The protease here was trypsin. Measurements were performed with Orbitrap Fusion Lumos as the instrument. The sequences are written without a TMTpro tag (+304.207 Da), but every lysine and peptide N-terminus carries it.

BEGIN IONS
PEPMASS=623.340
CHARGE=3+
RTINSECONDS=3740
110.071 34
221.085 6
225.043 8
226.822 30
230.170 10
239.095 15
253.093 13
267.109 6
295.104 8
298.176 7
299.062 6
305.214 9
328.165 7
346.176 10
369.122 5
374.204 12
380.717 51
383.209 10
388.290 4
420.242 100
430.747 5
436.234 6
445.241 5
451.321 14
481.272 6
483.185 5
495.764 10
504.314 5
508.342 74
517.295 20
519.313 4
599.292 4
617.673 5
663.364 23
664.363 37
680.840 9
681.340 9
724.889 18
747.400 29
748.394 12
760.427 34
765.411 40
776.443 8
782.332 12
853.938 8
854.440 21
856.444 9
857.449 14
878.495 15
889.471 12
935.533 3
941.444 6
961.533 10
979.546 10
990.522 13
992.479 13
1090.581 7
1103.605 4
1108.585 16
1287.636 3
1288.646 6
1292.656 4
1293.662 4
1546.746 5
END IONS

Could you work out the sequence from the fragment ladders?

The neutral mass of the precursor (m/z 623.340, 3+) is 1866.998 Da.

y-ion series, C-terminus onward, starting at 19.018 (water plus a proton):
y1 451.321: +432.303 = K(+304.21)
y2 508.342: +57.021 = G
y4 760.427: +252.085 = a gap consistent with D + H
y5 889.471: +129.044 = E
y6 990.522: +101.051 = T
y7 1103.605: +113.083 = L/I
Mass difference, last y ion to MH+: 764.40 = an unresolved gap

For the b series, read from the N-terminus and start from a proton (1.007):
b1 420.242: +419.235 = D with the terminal +304.21
b2 517.295: +97.053 = P
b3 664.363: +147.068 = F
b4 765.411: +101.048 = T
b5 878.495: +113.084 = L/I
b6 979.546: +101.051 = T
b7 1108.585: +129.039 = E

What the steps support is DPFTLTE{252.085}GK; they leave the rest open. L is written for L/I.

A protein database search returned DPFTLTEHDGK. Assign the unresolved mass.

HD accounts for the 252.085 gap (calc. 252.086).
Calculated mass 1866.997 Da; observed 1866.998 Da.

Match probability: 0.99
Peak labels: 420.242 b1+ | 508.342 y2+ | 380.717 y4++ | 765.411 b4+ | 664.363 b3+ | 760.427 y4+ | 110.071 immonium H | 747.400 b4-H2O+ | 517.295 b2+ | 724.889 y10++ | 1108.585 b7+ | 878.495 b5+ | 451.321 y1+ | 253.093 internal HD | 990.522 y6+ | 889.471 y5+ | 979.546 b6+ | 495.764 y6++ | 346.176 internal PFT | 961.533 b6-H2O+ | 681.340 b9++ isotope | 305.214 tag ion | 680.840 b9++ | 328.165 internal PFT-H2O | 1090.581 b7-H2O+ | 436.234 y5-H2O++ | 267.109 internal EH | 445.241 y5++ | 483.185 internal TEHD | 1103.605 y7+